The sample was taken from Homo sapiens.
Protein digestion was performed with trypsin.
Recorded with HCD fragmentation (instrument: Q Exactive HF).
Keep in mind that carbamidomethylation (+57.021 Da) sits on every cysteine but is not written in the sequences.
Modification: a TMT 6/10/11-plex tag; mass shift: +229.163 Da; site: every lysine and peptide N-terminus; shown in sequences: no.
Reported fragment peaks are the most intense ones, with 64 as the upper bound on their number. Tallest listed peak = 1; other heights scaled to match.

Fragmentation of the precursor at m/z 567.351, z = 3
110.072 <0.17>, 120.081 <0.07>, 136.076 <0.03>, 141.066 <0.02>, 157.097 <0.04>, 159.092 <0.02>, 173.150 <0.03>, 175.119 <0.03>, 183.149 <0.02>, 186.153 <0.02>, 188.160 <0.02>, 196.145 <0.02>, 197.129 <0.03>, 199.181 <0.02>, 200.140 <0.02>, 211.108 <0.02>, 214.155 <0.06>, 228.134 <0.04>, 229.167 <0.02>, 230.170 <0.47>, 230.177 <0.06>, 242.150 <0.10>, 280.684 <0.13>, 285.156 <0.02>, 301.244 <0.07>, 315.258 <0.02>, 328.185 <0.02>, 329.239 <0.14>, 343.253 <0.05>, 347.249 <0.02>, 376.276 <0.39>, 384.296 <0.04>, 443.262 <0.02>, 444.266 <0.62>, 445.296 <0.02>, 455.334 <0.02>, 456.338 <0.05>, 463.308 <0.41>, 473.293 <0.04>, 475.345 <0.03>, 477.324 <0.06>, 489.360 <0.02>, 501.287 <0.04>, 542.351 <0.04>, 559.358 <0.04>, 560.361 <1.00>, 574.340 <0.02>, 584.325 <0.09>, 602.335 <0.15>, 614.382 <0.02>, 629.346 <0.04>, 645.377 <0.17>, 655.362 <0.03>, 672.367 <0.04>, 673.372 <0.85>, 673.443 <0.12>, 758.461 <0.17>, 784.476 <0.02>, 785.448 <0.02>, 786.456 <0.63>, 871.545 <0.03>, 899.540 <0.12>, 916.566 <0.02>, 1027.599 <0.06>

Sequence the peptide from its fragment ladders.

The neutral mass is 1699.031 Da for the 3+ precursor at m/z 567.351.

The y series is read from the C-terminus and starts from water plus a proton (19.018):
y1 376.276: +357.258 = K(+229.16)
y2 463.308: +87.032 = S
y3 560.361: +97.053 = P
y4 673.443: +113.082 = L/I
From the last y ion up to MH+: 1026.60 = a gap that this step does not resolve

Here is the b series, read from the N-terminus and starting from a proton (1.007):
b1 329.239: +328.232 = V with the terminal +229.16
b2 444.266: +115.027 = maybe D
b3 501.287: +57.021 = G
b4 602.335: +101.048 = T
b5 673.372: +71.037 = A
b6 786.456: +113.084 = L/I
b7 899.540: +113.084 = L/I
b8 1027.599: +128.059 = Q

Result: V(115.027 Da)GTALLQLPSK, incomplete where a mass is shown. L = Leu or Ile.

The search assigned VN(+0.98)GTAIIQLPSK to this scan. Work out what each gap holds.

The gap of 115.027 is N(+0.98), calculated 115.027.
The whole peptide comes to 1699.029 Da, against 1699.031 measured.

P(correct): 99%
Fragment matches: int(IQ-CO) (214.155) | cleaved tag (230.170) | int(IQ) (242.150) | y3++ (280.684) | a1 (301.244) | b1 (329.239) | y1 (376.276) | b2 (444.266) | y2-H2O (445.296) | y2 (463.308) | a3 (473.293) | b3 (501.287) | y3-H2O (542.351) | y3 (560.361) | a4 (574.340) | b4-H2O (584.325) | b4 (602.335) | a5 (645.377) | b5-H2O (655.362) | b5 (673.372) | y4 (673.443) | a6 (758.461) | y5-NH3 (784.476) | b6 (786.456) | a7 (871.545) | b7 (899.540) | b8 (1027.599)